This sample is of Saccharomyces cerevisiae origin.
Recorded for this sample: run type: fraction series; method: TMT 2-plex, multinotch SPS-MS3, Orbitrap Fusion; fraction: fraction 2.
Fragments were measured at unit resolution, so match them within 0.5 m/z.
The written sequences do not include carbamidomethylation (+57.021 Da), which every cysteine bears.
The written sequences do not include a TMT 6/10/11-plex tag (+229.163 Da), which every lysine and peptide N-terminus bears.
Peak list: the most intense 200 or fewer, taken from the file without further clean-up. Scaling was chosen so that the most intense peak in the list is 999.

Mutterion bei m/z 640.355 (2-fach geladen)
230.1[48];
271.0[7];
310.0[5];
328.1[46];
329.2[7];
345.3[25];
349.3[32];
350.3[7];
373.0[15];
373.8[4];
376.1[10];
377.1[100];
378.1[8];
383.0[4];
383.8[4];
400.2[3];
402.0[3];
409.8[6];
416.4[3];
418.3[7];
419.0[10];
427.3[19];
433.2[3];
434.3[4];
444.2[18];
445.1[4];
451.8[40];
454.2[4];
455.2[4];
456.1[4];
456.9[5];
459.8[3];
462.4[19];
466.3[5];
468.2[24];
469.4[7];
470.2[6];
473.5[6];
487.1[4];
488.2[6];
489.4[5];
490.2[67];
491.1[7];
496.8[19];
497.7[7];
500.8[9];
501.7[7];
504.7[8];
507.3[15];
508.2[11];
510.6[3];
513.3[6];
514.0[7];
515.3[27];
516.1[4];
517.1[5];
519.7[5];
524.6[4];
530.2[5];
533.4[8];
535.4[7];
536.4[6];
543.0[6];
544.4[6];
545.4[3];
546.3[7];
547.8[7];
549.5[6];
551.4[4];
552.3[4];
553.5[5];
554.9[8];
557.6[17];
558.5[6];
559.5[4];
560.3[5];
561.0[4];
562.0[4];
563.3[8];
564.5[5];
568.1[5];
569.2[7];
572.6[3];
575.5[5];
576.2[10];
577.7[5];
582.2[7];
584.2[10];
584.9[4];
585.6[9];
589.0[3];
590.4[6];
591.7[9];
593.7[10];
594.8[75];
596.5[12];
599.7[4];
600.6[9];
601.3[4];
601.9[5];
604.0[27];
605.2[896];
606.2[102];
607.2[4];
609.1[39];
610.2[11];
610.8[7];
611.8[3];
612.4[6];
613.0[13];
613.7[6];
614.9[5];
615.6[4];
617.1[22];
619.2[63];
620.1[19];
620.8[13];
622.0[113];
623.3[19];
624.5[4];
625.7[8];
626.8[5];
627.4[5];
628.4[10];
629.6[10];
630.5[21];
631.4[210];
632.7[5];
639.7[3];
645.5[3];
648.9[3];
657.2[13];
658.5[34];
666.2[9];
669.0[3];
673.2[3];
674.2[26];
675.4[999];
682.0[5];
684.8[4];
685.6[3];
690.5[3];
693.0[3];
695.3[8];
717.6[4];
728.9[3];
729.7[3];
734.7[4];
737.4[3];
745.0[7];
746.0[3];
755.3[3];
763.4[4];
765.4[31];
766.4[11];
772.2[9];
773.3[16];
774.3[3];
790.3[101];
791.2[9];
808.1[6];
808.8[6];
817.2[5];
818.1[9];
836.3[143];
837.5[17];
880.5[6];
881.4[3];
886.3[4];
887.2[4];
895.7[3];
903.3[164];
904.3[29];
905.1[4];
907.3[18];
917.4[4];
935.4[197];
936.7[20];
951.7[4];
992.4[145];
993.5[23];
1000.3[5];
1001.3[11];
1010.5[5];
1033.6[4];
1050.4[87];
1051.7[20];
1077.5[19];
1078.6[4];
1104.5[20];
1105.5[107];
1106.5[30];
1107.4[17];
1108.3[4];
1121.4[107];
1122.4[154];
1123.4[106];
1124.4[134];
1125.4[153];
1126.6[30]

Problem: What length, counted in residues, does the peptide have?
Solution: It contains 9 residues.

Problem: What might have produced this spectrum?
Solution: FLDCAVGLR, 0.99

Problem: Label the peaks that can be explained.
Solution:
y6	675.4
b3	605.2
p-18(2+)	631.4
b6	935.4
y8	903.3
b7	992.4
b5	836.3
b8	1105.5
b3+i	606.2
y7	790.3
b1	377.1
b2	490.2
y3-17	328.1
a1	349.3
b4	765.4
b8+i	1106.5
y8+i	904.3
y5	515.3
b7+i	993.5
b5+i	837.5
b4+i	766.4
y7+i	791.2
b1+i	378.1
b2+i	491.1

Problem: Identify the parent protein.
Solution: Transcriptional regulatory protein SIN3 (SIN3, P22579), residues 1441 to 1449.

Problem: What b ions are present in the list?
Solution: b1, b2, b3, b4, b5, b6, b7 and b8.